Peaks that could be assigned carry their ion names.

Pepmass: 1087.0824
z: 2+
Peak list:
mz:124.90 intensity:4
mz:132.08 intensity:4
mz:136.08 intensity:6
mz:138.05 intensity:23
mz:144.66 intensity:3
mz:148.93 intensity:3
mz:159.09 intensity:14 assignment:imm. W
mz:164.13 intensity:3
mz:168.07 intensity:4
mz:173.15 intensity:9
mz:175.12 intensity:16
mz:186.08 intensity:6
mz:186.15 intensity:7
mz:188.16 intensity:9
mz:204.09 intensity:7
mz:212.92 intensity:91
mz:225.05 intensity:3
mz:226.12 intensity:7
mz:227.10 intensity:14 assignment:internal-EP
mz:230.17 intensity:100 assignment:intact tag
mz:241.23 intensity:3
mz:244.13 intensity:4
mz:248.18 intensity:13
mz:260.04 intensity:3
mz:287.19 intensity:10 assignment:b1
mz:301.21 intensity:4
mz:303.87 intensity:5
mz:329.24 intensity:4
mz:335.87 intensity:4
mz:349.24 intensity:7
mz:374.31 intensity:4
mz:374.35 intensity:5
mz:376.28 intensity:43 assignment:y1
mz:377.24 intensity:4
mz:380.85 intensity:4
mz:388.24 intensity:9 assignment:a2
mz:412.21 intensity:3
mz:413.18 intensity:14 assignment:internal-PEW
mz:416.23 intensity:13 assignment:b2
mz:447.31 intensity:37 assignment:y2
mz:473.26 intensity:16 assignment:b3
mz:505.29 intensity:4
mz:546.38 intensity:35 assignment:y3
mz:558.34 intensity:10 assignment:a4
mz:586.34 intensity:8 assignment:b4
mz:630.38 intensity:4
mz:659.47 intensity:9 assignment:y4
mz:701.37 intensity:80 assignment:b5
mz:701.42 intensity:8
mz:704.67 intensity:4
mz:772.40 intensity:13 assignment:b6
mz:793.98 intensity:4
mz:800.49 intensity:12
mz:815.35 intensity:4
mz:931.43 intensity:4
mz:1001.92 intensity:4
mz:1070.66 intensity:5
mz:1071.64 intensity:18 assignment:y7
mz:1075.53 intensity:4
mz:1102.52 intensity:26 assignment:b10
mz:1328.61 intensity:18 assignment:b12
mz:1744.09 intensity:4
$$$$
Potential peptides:
#1 [TMT6plex]-GEGIDAGSGEPEWIVAK[TMT6plex] (0.99)
Share of listed intensity explained: 59%; Cleavages seen: 12 of 16; Measured neutral mass: 2172.150 Da

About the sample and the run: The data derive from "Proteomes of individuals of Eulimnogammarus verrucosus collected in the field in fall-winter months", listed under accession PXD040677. The sample: organism: Eulimnogammarus verrucosus; material: whole body; setting: lake littoral, field collected. For digestion, trypsin was used. Data were collected on Q Exactive HF. Where isotope peaks gave a fragment's charge, it was converted to its singly charged m/z.